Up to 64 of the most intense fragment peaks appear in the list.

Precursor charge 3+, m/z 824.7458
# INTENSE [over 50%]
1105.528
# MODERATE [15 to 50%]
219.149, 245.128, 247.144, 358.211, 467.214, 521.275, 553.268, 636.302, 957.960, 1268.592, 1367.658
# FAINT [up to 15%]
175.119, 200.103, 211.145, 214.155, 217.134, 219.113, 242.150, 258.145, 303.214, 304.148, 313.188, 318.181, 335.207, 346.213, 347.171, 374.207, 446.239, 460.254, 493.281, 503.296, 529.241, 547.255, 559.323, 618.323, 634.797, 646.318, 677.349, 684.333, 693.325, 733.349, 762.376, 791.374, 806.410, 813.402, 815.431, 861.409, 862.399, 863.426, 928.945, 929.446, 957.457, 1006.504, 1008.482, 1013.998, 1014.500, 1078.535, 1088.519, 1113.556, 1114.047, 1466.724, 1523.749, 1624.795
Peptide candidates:
1. VFAQLGMTTGVVYPFQDDAEKR: very high, 99%
Error: +0.0 ppm
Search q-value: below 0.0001
Protein's organism: Paracoccus denitrificans
Precursor neutral mass: 2471.216 Da
Interpreted peaks: 1105.528 -> y9+; 1268.592 -> y10+; 247.144 -> b2+; 219.149 -> a2+; 1367.658 -> y11+; 553.268 -> y9++; 957.960 -> y17++ isotope; 245.128 -> internal PF; 957.457 -> y17++; 347.171 -> internal FAQ; 634.797 -> y10++; 200.103 -> internal AQ; 318.181 -> b3+; 1523.749 -> y13+; 1014.500 -> y18++ isotope; 618.323 -> y5+; 217.134 -> internal PF-CO; 1008.482 -> y8+; 446.239 -> b4+; 733.349 -> y6+; 861.409 -> y7+; 175.119 -> y1+; 1013.998 -> y18++; 863.426 -> y15++; 503.296 -> y4+; 460.254 -> internal FAQL; 303.214 -> y2+; 1006.504 -> b10+; 559.323 -> b5+; 929.446 -> y16++ isotope; 214.155 -> internal QL-CO; 1113.556 -> y20++; 762.376 -> y13++; 313.188 -> internal AQL; 1624.795 -> y14+; 1466.724 -> y12+; 684.333 -> y11++; 242.150 -> internal QL; 928.945 -> y16++; 219.113 -> internal FA; 258.145 -> internal EK

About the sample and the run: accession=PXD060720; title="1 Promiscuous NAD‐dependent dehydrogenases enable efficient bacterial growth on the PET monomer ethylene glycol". This sample is of Paracoccus denitrificans SD1 origin. Experimental condition: material: cells. Proteins were proteolysed with trypsin. Run on Orbitrap Exploris 480, fragmented with HCD.